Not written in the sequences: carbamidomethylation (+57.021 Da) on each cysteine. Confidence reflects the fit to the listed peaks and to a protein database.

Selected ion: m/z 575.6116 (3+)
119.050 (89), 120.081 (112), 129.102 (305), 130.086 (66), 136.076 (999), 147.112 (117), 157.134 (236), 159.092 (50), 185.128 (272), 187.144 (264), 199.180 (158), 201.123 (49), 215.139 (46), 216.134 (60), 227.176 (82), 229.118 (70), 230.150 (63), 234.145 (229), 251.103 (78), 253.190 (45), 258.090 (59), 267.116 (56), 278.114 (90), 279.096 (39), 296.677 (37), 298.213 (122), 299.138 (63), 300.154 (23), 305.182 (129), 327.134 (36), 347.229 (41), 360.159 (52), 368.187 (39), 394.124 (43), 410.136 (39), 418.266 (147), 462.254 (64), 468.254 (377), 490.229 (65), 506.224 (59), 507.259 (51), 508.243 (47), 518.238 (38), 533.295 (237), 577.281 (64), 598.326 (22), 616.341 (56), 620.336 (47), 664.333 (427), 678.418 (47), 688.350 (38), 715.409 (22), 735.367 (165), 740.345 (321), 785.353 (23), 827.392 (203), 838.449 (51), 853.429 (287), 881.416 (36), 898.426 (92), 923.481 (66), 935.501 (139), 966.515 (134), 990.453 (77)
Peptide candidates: {"TKYNIDYYMDLASK": "99%"}
PTMs: none
Elemental formula: C78H117N17O25S
Calculated monoisotopic mass: 1723.8127 Da
Precursor error: +0.1 ppm
Matched intensity: 60%
Bond coverage: 11 of 13
Organism: Nematostella vectensis
Fragment annotation:
  129.10 y1-H2O
  130.09 y1-NH3
  136.08 immonium Y
  147.11 y1
  157.13 int. LA-CO
  185.13 int. LA
  201.12 y4-NH3++
  216.13 y2-H2O
  229.12 int. ID
  230.15 b2
  234.15 y2
  251.10 int. DY-CO
  278.11 int. YN
  279.10 int. DY
  299.14 int. YY-CO
  300.15 int. DLA
  305.18 y3
  327.13 int. YY
  360.16 int. MDL
  368.19 b6++
  410.14 int. YMD
  418.27 y4
  490.23 b4-NH3
  506.22 int. YNID
  507.26 b4
  533.30 y5
  620.34 b5
  664.33 y6
  735.37 b6
  827.39 y7
  898.43 b7
  990.45 y8

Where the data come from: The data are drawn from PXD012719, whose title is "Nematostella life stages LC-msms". This sample is of Nematostella vectensis origin. Digestion was done with trypsin. MS/MS on Q Exactive, fragmentation by HCD.